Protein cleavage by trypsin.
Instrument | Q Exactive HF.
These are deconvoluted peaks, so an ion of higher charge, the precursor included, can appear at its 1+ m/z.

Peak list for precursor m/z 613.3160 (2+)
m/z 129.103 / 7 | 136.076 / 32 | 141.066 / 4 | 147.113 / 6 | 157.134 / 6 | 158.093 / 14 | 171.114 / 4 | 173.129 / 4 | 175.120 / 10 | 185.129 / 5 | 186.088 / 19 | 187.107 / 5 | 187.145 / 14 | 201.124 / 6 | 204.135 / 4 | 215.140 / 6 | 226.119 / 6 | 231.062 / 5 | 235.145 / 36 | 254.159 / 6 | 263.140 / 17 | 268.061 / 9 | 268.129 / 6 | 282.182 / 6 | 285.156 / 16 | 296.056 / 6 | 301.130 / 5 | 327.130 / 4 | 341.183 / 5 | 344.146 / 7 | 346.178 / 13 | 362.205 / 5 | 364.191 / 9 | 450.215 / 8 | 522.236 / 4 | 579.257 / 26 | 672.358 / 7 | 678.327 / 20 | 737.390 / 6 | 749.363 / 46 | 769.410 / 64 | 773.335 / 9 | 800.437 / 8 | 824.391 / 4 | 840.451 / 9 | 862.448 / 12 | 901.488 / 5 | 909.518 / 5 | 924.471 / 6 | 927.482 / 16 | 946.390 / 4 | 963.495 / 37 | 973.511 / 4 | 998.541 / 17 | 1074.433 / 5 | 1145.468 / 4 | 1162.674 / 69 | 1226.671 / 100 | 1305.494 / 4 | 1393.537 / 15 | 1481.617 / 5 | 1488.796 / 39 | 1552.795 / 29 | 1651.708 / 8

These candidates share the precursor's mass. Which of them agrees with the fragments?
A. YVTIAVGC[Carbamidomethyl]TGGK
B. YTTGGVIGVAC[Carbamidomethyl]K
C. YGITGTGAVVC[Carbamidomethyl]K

A, i.e. YVTIAVGC[Carbamidomethyl]TGGK. Matches among the b and y ions: 11 for A, 1 for B and 1 for C.

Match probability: 99%
Explained peaks:
y1-H2O	129.103
imm Y	136.076
y1	147.113
y2-NH3	187.107
y2	204.135
a2	235.145
b2	263.140
b3-H2O	346.178
y4	362.205
b3	364.191
y5	522.236
y6	579.257
y7	678.327
y8	749.363
y9	862.448
y10	963.495